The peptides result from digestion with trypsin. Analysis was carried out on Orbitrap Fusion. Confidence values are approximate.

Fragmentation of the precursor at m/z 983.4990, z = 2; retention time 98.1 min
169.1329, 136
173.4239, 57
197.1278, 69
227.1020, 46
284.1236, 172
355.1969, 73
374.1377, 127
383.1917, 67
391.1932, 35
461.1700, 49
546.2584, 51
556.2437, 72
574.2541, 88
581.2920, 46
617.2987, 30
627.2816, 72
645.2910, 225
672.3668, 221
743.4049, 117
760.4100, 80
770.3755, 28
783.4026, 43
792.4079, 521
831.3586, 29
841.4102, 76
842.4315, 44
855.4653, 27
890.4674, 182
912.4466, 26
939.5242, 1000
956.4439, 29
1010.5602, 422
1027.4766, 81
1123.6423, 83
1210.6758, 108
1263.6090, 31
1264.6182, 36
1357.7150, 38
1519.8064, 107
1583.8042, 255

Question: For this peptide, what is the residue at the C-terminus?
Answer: Arginine (R)

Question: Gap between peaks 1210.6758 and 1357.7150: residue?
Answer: The spacing comes out at 147.0392. That corresponds to methionine (M) with oxidation, residue mass 147.0354.

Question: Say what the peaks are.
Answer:
y3	391.1932
y6	672.3668
y7	743.4049
y9	939.5242
y10	1010.5602
y11	1123.6423
y12	1210.6758
y13	1357.7150
y15	1583.8042
y15++	792.4079
y17++	890.4674
b3	284.1236
b4	383.1917
b9	956.4439
b10	1027.4766
y15-CH4SO	1519.8064
y15-CH4SO++	760.4100
y15-H2O++	783.4026
a4	355.1969
PV-CO internal	169.1329
PV internal	197.1278
EP internal	227.1020
PEM[+15.9949] internal	374.1377
PEM[+15.9949]S internal	461.1700
PEM[+15.9949]SL internal	574.2541
PEM[+15.9949]SLA internal	645.2910

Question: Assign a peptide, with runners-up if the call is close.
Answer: {"GEPVPEM[+15.9949]SLAPVAPALSER": 0.99}

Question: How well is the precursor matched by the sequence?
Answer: Calculated m/z 983.5011 implies an error of -2.2 ppm.